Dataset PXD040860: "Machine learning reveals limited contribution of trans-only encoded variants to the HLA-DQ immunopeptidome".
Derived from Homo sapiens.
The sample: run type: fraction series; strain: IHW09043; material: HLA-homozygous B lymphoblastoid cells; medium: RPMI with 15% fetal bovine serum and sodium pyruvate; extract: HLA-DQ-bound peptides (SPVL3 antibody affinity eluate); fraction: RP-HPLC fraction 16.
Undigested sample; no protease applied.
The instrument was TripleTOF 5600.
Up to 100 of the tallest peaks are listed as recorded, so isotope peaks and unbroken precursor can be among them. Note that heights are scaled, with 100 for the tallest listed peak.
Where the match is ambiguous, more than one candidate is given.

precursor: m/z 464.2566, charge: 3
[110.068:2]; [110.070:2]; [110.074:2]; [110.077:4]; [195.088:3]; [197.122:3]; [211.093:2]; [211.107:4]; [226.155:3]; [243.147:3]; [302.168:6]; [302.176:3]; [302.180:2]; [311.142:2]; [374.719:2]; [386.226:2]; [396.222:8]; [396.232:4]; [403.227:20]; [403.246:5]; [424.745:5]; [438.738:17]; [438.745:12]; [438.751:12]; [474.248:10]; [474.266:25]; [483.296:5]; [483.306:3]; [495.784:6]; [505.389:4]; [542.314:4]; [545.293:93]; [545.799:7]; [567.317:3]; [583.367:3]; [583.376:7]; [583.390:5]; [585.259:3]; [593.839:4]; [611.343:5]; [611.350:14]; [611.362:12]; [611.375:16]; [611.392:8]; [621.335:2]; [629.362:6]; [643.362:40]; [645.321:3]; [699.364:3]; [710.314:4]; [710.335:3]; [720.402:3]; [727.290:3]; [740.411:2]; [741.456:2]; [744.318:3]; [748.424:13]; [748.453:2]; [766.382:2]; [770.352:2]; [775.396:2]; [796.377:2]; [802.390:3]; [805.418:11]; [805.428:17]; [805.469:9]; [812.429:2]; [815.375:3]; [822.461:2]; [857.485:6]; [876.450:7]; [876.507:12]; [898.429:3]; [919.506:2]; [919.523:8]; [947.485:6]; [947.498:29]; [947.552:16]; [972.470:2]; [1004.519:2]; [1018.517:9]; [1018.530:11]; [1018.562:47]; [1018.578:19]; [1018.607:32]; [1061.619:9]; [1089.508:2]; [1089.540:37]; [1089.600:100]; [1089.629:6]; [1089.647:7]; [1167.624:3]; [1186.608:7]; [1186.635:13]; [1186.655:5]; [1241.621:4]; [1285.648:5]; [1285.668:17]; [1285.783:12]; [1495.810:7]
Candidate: RNVLQHGAAAAPVS - 0.99
Bond coverage: 10 of 13 | Precursor neutral mass: 1389.748 Da | Residues the ladder does not order: R1-L4
Fragment matches:
ion	m/z
y3	302.168
y8	643.362
b4	483.306
b5	611.362
b6	748.424
b6^2	374.719
b7	805.428
b7^2	403.227
b8	876.507
b8^2	438.745
b9	947.498
b9^2	474.266
b10	1018.562
b11	1089.600
b11^2	545.293
b12	1186.635
b12^2	593.839
b13	1285.668
y11-17	1004.519
a2	243.147
a5	583.367
a9	919.523
internal-HG	195.088
Imm-H	110.070
b11^2 iso1	545.799